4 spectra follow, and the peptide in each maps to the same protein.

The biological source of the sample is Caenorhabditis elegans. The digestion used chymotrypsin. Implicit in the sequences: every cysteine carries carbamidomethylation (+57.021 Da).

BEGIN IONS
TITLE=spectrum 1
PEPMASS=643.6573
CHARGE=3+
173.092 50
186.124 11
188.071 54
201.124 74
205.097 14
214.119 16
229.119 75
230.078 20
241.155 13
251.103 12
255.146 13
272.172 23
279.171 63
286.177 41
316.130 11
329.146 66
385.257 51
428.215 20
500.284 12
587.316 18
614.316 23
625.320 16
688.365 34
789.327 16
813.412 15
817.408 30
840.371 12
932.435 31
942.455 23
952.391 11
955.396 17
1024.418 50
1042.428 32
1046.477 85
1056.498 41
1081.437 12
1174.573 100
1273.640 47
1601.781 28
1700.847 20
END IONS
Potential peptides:
1) VEVNDVVKNDETSDIPR (confidence 99%)
Peak annotations: int VN-28 = 186.124, a2 = 201.124, int VN = 214.119, b2 = 229.119, int ND = 230.078, y2-17 = 255.146, y2 = 272.172, int VND = 329.146, y3 = 385.257, int VNDV = 428.215, y4 = 500.284, y5 = 587.316, y6 = 688.365, y7 = 817.408, y8 = 932.435, y9 = 1046.477, y10 = 1174.573, y11 = 1273.640, y14 = 1601.781, y15 = 1700.847

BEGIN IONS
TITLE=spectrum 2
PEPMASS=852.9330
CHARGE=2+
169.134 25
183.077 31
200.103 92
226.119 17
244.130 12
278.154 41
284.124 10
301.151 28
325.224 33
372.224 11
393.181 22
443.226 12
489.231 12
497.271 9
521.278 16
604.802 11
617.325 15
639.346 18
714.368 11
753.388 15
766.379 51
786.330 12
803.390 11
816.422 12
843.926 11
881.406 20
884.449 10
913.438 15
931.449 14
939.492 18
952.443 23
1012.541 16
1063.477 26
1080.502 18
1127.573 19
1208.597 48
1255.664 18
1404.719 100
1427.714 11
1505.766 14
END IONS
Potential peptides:
1) AQTPVKQADGSTKDKM (confidence 99%)
Peak annotations: b2-17 = 183.077, b2 = 200.103, int KD = 244.130, y2 = 278.154, b3-17 = 284.124, b3 = 301.151, int PVK = 325.224, int KDK = 372.224, y3 = 393.181, int KQAD = 443.226, b5 = 497.271, y4 = 521.278, y11(2+) = 604.802, int PVKQAD = 639.346, b14(2+) = 714.368, y14(2+) = 753.388, y7 = 766.379, p-18(2+) = 843.926, y8 = 881.406, b9 = 939.492, y9 = 952.443, y10-17 = 1063.477, y10 = 1080.502, y11 = 1208.597, y13 = 1404.719, b14 = 1427.714, y14 = 1505.766

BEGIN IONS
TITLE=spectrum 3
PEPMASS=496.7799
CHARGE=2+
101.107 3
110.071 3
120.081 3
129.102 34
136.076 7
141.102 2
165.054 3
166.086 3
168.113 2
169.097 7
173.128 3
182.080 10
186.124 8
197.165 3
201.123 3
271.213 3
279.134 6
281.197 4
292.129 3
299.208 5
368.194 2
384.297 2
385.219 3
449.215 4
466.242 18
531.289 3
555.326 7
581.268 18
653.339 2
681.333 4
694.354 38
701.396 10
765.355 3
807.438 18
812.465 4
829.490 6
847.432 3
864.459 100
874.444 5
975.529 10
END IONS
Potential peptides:
1) KGIIDRQY (confidence 99%)
Peak annotations: a1 = 101.107, imm. Y = 136.076, b2-18 = 168.113, b2-17 = 169.097, y1 = 182.080, b2 = 186.124, a3 = 271.213, b3-18 = 281.197, y2-18 = 292.129, b3 = 299.208, int IDR = 385.219, y3-17 = 449.215, y3 = 466.242, y4 = 581.268, y5 = 694.354, y6 = 807.438, y7-17 = 847.432, y7 = 864.459

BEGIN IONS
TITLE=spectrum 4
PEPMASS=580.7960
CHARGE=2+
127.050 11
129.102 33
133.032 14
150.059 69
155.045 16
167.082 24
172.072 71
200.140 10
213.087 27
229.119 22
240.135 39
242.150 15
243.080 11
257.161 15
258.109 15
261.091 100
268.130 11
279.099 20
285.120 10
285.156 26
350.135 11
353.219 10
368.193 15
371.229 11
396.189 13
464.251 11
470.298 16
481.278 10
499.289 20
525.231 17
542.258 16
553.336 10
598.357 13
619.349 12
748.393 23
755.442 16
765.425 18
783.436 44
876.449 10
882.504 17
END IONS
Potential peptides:
1) GNIQEKLVEM (confidence 90%)
Peak annotations: y1 = 150.059, b2-17 = 155.045, b2 = 172.072, int VE = 229.119, int IQ = 242.150, a3 = 257.161, int QE = 258.109, y2-18 = 261.091, b3-17 = 268.130, y2 = 279.099, b3 = 285.156, int EKL-18 = 353.219, int EKL = 371.229, b4-17 = 396.189, int EKLV = 470.298, int IQEK = 499.289, b5-17 = 525.231, b5 = 542.258, y5 = 619.349, y6 = 748.393, a7 = 755.442, b7-18 = 765.425, b7 = 783.436, y7 = 876.449, b8 = 882.504

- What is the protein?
  Very long-chain specific acyl-CoA dehydrogenase, mitochondrial (acdh-12, Q19057).

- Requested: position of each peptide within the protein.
  VEVNDVVKNDETSDIPR (83-99), AQTPVKQADGSTKDKM (232-247), GNIQEKLVEM (345-354), KGIIDRQY (514-521).

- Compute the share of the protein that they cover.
  Coverage: 51 of 613 residues, 8%.